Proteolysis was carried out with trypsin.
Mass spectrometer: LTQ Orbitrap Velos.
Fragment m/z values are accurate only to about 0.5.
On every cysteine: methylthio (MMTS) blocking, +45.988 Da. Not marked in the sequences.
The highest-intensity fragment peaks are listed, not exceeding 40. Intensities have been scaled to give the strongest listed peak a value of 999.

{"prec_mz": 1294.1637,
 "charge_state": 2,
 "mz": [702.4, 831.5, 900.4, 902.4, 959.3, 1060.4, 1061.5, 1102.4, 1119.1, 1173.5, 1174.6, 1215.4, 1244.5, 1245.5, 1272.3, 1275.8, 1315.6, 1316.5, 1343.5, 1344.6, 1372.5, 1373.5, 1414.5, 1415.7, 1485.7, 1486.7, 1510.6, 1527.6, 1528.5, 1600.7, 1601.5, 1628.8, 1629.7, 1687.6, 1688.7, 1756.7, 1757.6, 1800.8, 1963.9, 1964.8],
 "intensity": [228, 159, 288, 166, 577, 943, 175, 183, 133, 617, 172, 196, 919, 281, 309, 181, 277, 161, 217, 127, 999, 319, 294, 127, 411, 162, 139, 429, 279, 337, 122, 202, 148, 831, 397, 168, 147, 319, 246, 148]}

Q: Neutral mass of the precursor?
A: Neutral mass: 2586.313 Da; formula: (m/z − 1.00728) × 2.

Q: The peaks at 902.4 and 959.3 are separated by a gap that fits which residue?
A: Spacing 56.9 -> glycine (G), residue mass 57.0.

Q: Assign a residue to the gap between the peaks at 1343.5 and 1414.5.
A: The two peaks differ by 71.0; this matches alanine (A), residue mass 71.0.

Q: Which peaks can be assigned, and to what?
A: 702.4 -> y6; 831.5 -> y7; 900.4 -> b8; 902.4 -> y8; 959.3 -> y9; 1060.4 -> y10; 1061.5 -> y10 M+1; 1102.4 -> b10; 1173.5 -> y11; 1174.6 -> y11 M+1; 1215.4 -> b11; 1244.5 -> y12; 1245.5 -> y12 M+1; 1315.6 -> y13; 1316.5 -> y13 M+1; 1343.5 -> b13; 1344.6 -> b13 M+1; 1372.5 -> y14; 1373.5 -> y14 M+1; 1414.5 -> b14; 1485.7 -> y15; 1486.7 -> y15 M+1; 1510.6 -> b15-NH3; 1527.6 -> b15; 1528.5 -> b15 M+1; 1600.7 -> y16; 1601.5 -> y16 M+1; 1628.8 -> b16; 1629.7 -> b16 M+1; 1687.6 -> y17; 1688.7 -> y17 M+1; 1756.7 -> b18; 1757.6 -> b18 M+1; 1800.8 -> y18; 1963.9 -> y19; 1964.8 -> y19 M+1

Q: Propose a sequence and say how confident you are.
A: {"VVDNPVYLSDLGAALTGAEANELQK": 0.99}

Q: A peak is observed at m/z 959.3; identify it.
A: The peak at m/z 959.3 comes from y9, that is, the last 9 residues (GAEANELQK), charge 1+.

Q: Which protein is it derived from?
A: Lon protease homolog, mitochondrial (BEMITA_LOCUS774, A0A9P0EYG1), residues 351 to 375.

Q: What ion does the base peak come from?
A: At m/z 1372.5: y14, corresponding to the last 14 residues (GAALTGAEANELQK), charge 1+.

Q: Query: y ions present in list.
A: y6, y7, y8, y9, y10, y11, y12, y13, y14, y15, y16, y17, y18 and y19.